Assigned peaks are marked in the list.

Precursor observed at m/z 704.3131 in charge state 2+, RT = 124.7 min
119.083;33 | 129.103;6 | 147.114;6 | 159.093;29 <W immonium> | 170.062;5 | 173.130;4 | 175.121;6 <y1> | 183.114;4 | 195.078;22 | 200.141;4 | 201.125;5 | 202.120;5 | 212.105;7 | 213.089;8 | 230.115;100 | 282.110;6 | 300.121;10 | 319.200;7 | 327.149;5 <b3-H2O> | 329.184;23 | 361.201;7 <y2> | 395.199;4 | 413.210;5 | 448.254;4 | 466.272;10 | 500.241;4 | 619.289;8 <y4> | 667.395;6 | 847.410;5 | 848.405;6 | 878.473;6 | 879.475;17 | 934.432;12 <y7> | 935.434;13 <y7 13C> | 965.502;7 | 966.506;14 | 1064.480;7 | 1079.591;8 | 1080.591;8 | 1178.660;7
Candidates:
1) ASWESLDEEWR: secure
Theoretical neutral mass: 1406.6103 Da | Precursor error: +1.0 ppm | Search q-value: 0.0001 | Protein: Cdc42 effector protein 1 (CDC42EP1, Q00587) | Protein positions: 349-359 | Organism: Homo sapiens | Observed mass: 1406.612 Da | Order not fixed by the main ion series: A1-E4, S5-D7
Probable second peptide in the scan: TQVLSPDSLFTAK [z=2] - y1 at 147.114 | b2 at 230.115 | y3 at 319.200 | b3 at 329.184 | y4 at 466.272 | y8 at 878.473 | y9 at 965.502

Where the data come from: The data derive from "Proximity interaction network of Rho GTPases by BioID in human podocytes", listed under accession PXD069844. The sample was taken from Homo sapiens. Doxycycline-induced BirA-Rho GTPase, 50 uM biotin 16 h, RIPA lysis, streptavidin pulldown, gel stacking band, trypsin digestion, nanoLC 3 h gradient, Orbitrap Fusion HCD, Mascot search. Conditions of this sample: material: immortalized podocytes, streptavidin pulldown; treatment: BioID bait Cdc42; genotype: nucleotide-free mutant. Digestion: trypsin. The mass spectrometer used for acquisition was Orbitrap Fusion.